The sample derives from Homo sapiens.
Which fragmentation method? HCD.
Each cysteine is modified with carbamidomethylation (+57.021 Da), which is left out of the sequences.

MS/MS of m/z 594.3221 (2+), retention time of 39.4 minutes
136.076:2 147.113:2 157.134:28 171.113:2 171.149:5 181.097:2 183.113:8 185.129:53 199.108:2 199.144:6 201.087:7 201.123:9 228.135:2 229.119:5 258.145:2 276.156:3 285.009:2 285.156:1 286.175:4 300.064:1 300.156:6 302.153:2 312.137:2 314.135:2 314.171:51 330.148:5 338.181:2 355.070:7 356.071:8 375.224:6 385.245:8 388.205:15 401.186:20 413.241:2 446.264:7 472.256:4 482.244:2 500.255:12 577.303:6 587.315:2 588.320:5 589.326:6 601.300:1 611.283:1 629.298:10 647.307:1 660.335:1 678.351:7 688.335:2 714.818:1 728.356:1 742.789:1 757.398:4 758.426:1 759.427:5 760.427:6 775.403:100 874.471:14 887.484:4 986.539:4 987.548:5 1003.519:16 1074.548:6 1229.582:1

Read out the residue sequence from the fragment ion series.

In neutral form, the 2+ precursor at m/z 594.3221 has a mass of 1186.630 Da.

Start at 19.018 (water plus a proton) and follow the y series from the C-terminus:
y1 147.113: +128.095 = K
y2 276.156: +129.043 = E
y3 375.224: +99.068 = V
y4 446.264: +71.040 = A
y5 577.303: +131.039 = M
y6 678.351: +101.048 = T
y7 775.403: +97.052 = P
y8 874.471: +99.068 = V
y9 1003.519: +129.048 = E
y10 1074.548: +71.029 = A
Delta (MH+ - last y): 113.09 = L/I

b series, reading in from the N-terminus, initial value a proton (1.007):
b2 185.129: +184.122 = maybe A + L/I; order not shown
b3 314.171: +129.042 = E
b4 413.241: +99.070 = V

LAEVPTMAVEK is the matched peptide, and its calculated mass is 1186.627 Da. Note that the steps do not separate L from I.

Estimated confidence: confident, 99%
Fragment matches: 147.113 (y1+) | 276.156 (y2+) | 375.224 (y3+) | 446.264 (y4+) | 577.303 (y5+) | 678.351 (y6+) | 775.403 (y7+) | 388.205 (y7++) | 874.471 (y8+) | 1003.519 (y9+) | 1074.548 (y10+) | 185.129 (b2+) | 314.171 (b3+) | 413.241 (b4+) | 258.145 (y2-H2O+) | 660.335 (y6-H2O+) | 757.398 (y7-H2O+) | 157.134 (a2+) | 286.175 (a3+) | 385.245 (a4+) | 171.113 (internal AV) | 181.097 (internal PT-H2O) | 199.108 (internal PT) | 201.087 (internal AE) | 201.123 (internal EV-CO) | 229.119 (internal EV) | 300.156 (internal AEV) | 302.153 (internal MAV) | 312.137 (internal PTM-H2O) | 330.148 (internal PTM) | 401.186 (internal PTMA) | 500.255 (internal PTMAV) | 629.298 (internal PTMAVE)